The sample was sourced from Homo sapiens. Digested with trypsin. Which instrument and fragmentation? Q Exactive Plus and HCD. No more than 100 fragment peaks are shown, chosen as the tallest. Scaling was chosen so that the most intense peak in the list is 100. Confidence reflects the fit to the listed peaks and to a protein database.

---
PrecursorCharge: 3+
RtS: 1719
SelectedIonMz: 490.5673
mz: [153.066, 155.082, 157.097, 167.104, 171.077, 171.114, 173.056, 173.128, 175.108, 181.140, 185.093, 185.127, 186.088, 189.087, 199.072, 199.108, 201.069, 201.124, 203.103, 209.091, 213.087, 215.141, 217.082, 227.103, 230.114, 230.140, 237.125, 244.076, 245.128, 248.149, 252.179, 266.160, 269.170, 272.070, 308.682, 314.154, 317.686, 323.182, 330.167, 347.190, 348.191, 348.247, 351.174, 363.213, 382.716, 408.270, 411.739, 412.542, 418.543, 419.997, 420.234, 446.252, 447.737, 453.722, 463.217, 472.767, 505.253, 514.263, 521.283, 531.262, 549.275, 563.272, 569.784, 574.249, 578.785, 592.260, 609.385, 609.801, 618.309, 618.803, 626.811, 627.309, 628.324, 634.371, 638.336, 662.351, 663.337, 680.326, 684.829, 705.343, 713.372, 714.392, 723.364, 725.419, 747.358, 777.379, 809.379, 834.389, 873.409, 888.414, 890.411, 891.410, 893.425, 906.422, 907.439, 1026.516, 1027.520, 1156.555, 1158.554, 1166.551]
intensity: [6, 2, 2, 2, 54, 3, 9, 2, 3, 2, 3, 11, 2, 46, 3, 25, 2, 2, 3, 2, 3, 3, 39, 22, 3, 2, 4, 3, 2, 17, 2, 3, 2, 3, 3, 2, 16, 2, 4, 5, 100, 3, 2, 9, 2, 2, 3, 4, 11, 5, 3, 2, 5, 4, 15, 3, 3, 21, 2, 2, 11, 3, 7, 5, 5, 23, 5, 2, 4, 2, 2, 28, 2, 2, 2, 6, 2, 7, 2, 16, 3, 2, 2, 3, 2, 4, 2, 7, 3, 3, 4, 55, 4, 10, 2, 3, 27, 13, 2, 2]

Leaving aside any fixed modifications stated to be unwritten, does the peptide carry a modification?
Yes; a heavy SILAC label on K5 and a heavy SILAC label on R12.

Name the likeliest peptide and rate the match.
- TDPEK[+8.0142]GEIEDYR[+10.0083] | 0.99

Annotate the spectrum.
* 348.19 = y2
* 891.41 = y7
* 189.09 = a2
* 217.08 = b2
* 627.31 = y10^2
* 1027.52 = y8
* 199.11 = internal PE-CO
* 592.26 = y4
* 227.10 = internal PE
* 514.26 = y8^2
* 248.15 = internal EK[+8.0142]-H2O
* 705.34 = y5
* 463.22 = y3
* 1156.56 = y9
* 418.54 = y10^3
* 549.28 = internal PEK[+8.0142]GE
* 185.13 = y1
* 363.21 = internal PEK[+8.0142]
* 834.39 = y6
* 569.78 = y9-H2O^2
* 578.79 = y9^2
* 574.25 = y4-H2O
* 199.07 = b2-H2O
* 266.16 = internal EK[+8.0142]
* 420.23 = internal PEK[+8.0142]G
* 213.09 = internal DP
* 505.25 = y8-H2O^2
* 185.09 = internal DP-CO
* 323.18 = internal EK[+8.0142]G
* 209.09 = internal PE-H2O
* 618.80 = y10-NH3^2
* 684.83 = y11^2